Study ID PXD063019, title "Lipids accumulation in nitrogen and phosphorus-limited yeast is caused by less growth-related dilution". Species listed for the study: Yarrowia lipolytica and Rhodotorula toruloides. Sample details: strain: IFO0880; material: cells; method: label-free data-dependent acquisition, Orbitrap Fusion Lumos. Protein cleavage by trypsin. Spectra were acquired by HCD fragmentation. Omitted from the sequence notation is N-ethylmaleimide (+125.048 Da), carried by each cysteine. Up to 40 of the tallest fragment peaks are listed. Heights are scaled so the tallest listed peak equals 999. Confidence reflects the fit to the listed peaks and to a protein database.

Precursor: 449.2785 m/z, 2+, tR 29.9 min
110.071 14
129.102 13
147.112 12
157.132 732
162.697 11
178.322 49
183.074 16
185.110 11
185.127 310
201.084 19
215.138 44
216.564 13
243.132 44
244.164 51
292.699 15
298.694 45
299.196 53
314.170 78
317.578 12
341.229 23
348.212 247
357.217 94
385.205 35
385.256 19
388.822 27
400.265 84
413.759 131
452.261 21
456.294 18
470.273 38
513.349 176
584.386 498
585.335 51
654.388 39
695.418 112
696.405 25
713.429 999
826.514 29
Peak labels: 147.112 is y1 | 244.164 is y2 | 400.265 is y3 | 513.349 is y4 | 584.386 is y5 | 292.699 is y5++ | 713.429 is y6 | 357.217 is y6++ | 826.514 is y7 | 413.759 is y7++ | 185.127 is b2 | 314.170 is b3 | 385.205 is b4 | 654.388 is b6 | 129.102 is y1-H2O | 695.418 is y6-H2O | 696.405 is y6-NH3 | 348.212 is y6-H2O++ | 157.132 is a2 | 183.074 is internal EA-H2O | 201.084 is internal EA | 215.138 is internal LE-CO | 243.132 is internal LE | 341.229 is internal AIR | 470.273 is internal EAIR
Hits:
1) ALEAIRPK (secure)
Theoretical neutral mass: 896.5444 Da
Precursor error: -2.1 ppm
Share of listed intensity explained: 92%
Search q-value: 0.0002
Residues the ladder does not order: none